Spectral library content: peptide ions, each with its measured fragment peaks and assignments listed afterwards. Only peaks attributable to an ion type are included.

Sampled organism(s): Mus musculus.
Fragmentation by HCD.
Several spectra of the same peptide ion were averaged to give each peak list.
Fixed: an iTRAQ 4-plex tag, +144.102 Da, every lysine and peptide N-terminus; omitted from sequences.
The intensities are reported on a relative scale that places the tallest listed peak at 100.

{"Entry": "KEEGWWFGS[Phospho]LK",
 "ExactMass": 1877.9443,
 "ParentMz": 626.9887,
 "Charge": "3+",
 "ms2": [[1104.574, 6, "b(6)"], [918.494, 14, "b(5)"], [890.492, 4, "a(5)"], [863.491, 6, "y(6)-H3PO4"], [775.388, 5, "y(5)"], [732.408, 4, "b(4)"], [689.344, 8, "b(9)-H3PO4 2+"], [677.410, 27, "y(5)-H3PO4"], [654.831, 4, "b(8) 2+"], [594.329, 100, "parent-H3PO4 3+"], [552.789, 32, "b(6) 2+"], [530.341, 28, "y(4)-H3PO4"], [473.321, 4, "y(3)-H3PO4"], [459.749, 17, "b(5) 2+"], [432.248, 4, "y(6)-H3PO4 2+"], [404.298, 6, "y(2)"], [388.195, 4, "y(5) 2+"], [366.709, 3, "b(4) 2+"], [339.209, 4, "y(5)-H3PO4 2+"], [338.200, 2, "b(3) 2+"], [291.215, 6, "y(1)"], [159.092, 13, "imm. W"], [120.081, 2, "imm. F"]]}
Conf.: 99%

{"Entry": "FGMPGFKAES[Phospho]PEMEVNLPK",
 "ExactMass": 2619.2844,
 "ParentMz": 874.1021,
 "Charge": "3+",
 "ms2": [[1200.639, 10, "y(9)"], [1116.078, 3, "y(18)-H3PO4 2+"], [1022.045, 16, "y(16)-H3PO4 2+"], [1011.490, 7, "b(16)-H3PO4 2+"], [974.547, 4, "y(7)"], [954.464, 7, "b(15)-H3PO4 2+"], [904.933, 10, "b(14)-H3PO4 2+"], [841.442, 36, "parent-H3PO4 3+"], [840.417, 4, "b(13)-H3PO4 2+"], [774.893, 9, "b(12)-H3PO4 2+"], [774.425, 5, "int(PGFKAE)"], [714.463, 7, "y(5)"], [661.844, 28, "b(10)-H3PO4 2+"], [627.337, 4, "b(9) 2+"], [615.394, 9, "y(4)"], [574.348, 5, "int(PGFK)"], [562.812, 5, "b(8) 2+"], [527.293, 8, "b(7) 2+"], [501.351, 9, "y(3)"], [480.240, 37, "b(3)"], [452.246, 25, "a(3)"], [388.268, 100, "y(2)"], [349.200, 8, "b(2)"], [292.178, 7, "b(1)"], [291.216, 15, "y(1)"], [227.102, 3, "int(PE)"], [145.111, 16, "whole tag"]]}
Conf.: 99%